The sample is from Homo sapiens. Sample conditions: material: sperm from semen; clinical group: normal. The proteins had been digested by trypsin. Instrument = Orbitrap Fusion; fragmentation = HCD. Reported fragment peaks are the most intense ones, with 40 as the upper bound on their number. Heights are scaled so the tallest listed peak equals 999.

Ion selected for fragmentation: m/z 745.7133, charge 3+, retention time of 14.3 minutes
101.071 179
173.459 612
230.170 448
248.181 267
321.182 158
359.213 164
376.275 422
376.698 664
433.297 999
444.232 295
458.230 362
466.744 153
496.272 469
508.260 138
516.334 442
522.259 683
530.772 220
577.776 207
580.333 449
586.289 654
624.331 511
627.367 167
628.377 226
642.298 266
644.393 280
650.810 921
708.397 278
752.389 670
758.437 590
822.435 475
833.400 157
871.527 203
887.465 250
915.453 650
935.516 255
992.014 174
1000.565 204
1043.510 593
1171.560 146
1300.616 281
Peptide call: [TMT6plex]-EHQQYQQELNQM[Oxidation]GK[TMT6plex] (confident)
Calculated monoisotopic mass: 2234.1156 Da
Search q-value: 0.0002
Species: Homo sapiens
Precursor neutral mass: 2234.118 Da
Order taken from the database: none
Marked peaks:
y2: 433.297
b8++: 650.810
b6++: 522.259
b4: 752.389
b4++: 376.698
b7++: 586.289
b5: 915.453
b6: 1043.510
y5-CH4SO: 758.437
b3: 624.331
y5: 822.435
b2: 496.272
y3: 580.333
whole tag: 230.170
y3-CH4SO: 516.334
y1: 376.275
b5++: 458.230
b8: 1300.616
y4-CH4SO: 644.393
y4: 708.397
b8-NH3++: 642.298
y6: 935.516
b7-NH3++: 577.776
y7-CH4SO: 1000.565
immonium Q: 101.071
b1: 359.213
b7: 1171.560